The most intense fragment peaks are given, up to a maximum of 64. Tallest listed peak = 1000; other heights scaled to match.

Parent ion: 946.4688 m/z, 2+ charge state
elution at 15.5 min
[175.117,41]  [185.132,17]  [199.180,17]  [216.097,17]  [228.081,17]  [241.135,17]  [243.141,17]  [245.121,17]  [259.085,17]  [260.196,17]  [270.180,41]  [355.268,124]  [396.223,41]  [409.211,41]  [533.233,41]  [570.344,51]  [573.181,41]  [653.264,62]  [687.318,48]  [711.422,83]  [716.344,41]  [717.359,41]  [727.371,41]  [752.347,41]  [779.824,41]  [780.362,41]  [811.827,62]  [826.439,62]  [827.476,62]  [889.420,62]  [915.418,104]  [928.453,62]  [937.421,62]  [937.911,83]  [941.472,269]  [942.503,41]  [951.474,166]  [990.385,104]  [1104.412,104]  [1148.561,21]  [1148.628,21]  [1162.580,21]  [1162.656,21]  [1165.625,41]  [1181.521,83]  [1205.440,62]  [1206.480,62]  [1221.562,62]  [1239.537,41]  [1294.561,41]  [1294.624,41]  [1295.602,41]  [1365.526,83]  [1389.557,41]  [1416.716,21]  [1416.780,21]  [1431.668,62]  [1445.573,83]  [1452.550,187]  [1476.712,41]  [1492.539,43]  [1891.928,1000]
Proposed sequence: LLYAHLDDPHGQDIER
Probability correct: 0.90
Modifications: none
Calculated mass: 1890.9224 Da
Precursor error: +0.3 ppm
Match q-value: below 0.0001
Measured neutral mass: 1890.923 Da
Fragment assignments: y1+ (175.117) | a2+ (199.180) | b6+ (711.422) | y12++ (716.344) | y6+ (717.359) | b7+ (826.439) | b8+ (941.472) | y8+ (951.474) | y10+ (1181.521) | y11+ (1294.624) | y12+ (1431.668) | parent+ (1891.928)

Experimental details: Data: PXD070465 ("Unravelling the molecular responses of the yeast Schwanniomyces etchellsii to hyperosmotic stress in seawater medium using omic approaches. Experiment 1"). The sample was digested using trypsin. Which instrument? TripleTOF 6600+.